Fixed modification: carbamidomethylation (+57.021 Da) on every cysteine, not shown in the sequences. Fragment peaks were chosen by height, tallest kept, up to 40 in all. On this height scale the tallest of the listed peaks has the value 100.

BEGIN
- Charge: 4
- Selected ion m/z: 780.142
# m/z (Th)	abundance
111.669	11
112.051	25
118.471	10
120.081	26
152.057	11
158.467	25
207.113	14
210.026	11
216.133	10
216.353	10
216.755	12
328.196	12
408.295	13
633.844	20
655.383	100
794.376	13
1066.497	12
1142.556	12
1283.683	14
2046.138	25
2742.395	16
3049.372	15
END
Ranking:
1. AYTTFSQTKNDQLKEPMFFGQPVNVAR [0.60]
Observed mass: 3116.539 Da
Peak assignments:
655.383: y6
328.196: y6++
1142.556: b10
207.113: a2
120.081: Imm-F

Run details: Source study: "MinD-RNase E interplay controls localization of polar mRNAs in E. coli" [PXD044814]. Sample: Escherichia coli. The enzyme used for digestion was trypsin. Instrument | Q Exactive Plus. These are deconvoluted peaks, so an ion of higher charge, the precursor included, can appear at its 1+ m/z.